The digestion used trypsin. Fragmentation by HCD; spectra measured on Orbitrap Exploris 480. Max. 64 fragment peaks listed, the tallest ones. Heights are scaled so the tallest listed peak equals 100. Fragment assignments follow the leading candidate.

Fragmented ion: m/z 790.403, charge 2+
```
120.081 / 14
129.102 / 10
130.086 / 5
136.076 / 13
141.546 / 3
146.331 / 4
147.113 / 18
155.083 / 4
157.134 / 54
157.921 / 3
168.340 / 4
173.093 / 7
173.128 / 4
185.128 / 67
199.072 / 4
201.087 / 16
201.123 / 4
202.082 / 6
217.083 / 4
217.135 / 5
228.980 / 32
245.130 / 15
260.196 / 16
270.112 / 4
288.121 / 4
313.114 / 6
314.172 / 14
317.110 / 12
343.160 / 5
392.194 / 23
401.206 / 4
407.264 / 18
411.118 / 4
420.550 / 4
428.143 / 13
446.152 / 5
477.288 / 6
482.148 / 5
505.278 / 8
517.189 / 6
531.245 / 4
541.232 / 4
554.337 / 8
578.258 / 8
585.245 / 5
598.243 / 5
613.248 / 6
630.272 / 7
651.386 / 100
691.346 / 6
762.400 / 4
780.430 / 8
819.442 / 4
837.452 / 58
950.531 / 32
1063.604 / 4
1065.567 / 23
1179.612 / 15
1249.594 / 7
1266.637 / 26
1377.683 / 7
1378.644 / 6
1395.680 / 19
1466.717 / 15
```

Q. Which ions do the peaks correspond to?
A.
147.11	y1 +K
260.20	y2 +L
407.26	y3 +F
554.34	y4 +F
651.39	y5 +P
780.43	y6 +E
837.45	y7 +G
950.53	y8 +L
1065.57	y9 +D
1179.61	y10 +N
1266.64	y11 +S
1395.68	y12 +E
1466.72	y13 +A
185.13	b2 +IA
314.17	b3 +E
401.21	b4 +S
630.27	b6 +ND
129.10	y1-18
130.09	y1-17
819.44	y7-18
1377.68	y12-18
1378.64	y12-17
613.25	b6-17
157.13	a2
173.09	int(AE-28)
199.07	int(ES-18)
201.09	int(AE)
202.08	int(SN)
217.08	int(ES)
217.14	int(PF-28)
245.13	int(PF)
288.12	int(AES)
317.11	int(SND)
343.16	int(NDL)
392.19	int(PFF)
446.15	int(ESND)
505.28	int(PFFL)
120.08	F immonium

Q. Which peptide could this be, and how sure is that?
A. IAESNDLGEPFFLK
Confidence: 99%

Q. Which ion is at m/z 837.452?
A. Peak at m/z 837.452, assigned y7: the last 7 residues (GEPFFLK), charge 1+.